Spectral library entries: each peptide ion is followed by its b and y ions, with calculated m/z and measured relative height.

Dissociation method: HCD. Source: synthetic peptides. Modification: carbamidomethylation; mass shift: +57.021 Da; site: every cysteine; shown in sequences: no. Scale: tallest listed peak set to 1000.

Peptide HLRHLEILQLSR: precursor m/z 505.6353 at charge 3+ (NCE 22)
[175.119,255] (y1)
[251.150,142] (b2)
[262.151,115] (y2)
[308.692,91] (y5^2)
[329.201,262] (b5^2)
[365.235,74] (y6^2)
[375.235,153] (y3)
[393.722,1000] (b6^2)
[450.264,883] (b7^2)
[503.294,627] (y4)
[506.806,747] (b8^2)
[544.310,137] (b4)
[570.835,294] (b9^2)
[616.378,526] (y5)
[627.378,232] (b10^2)
[632.878,414] (y10^2)
[670.893,87] (b11^2)
[689.420,542] (y11^2)
[729.462,344] (y6)
[786.437,207] (b6)
[858.504,201] (y7)
[899.521,119] (b7)

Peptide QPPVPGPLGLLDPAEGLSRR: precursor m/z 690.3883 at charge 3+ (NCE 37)
[175.119,184] (y1)
[226.119,16] (b2)
[294.682,56] (y5^2)
[331.220,9] (y2)
[359.204,8] (y6^2)
[394.722,8] (y7^2)
[418.252,10] (y3)
[422.240,102] (b4)
[443.249,1000] (y8^2)
[500.762,15] (y9^2)
[557.304,41] (y10^2)
[588.358,94] (y5)
[613.846,35] (y11^2)
[642.357,218] (y12^2)
[698.899,78] (y13^2)
[717.400,20] (y6)
[747.425,123] (y14^2)
[775.936,164] (y15^2)
[788.437,13] (y7)
[824.462,708] (y16^2)
[843.472,37] (b9)
[873.997,33] (y17^2)
[885.490,760] (y8)
[922.523,231] (y18^2)
[1000.517,25] (y9)
[1113.601,22] (y10)
[1226.685,6] (y11)
[1283.707,15] (y12)
[1647.918,6] (y16)

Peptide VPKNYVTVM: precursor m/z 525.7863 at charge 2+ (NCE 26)
[150.058,708] (y1)
[197.128,59] (b2)
[249.127,467] (y2)
[325.223,21] (b3)
[350.174,136] (y3)
[351.203,33] (b6^2)
[401.727,295] (b7^2)
[439.266,18] (b4)
[451.261,300] (b8^2)
[476.252,499] (y8^2)
[602.330,153] (b5)
[701.398,393] (b6)
[802.446,1000] (b7)
[854.444,105] (y7)
[901.514,596] (b8)
[951.497,233] (y8)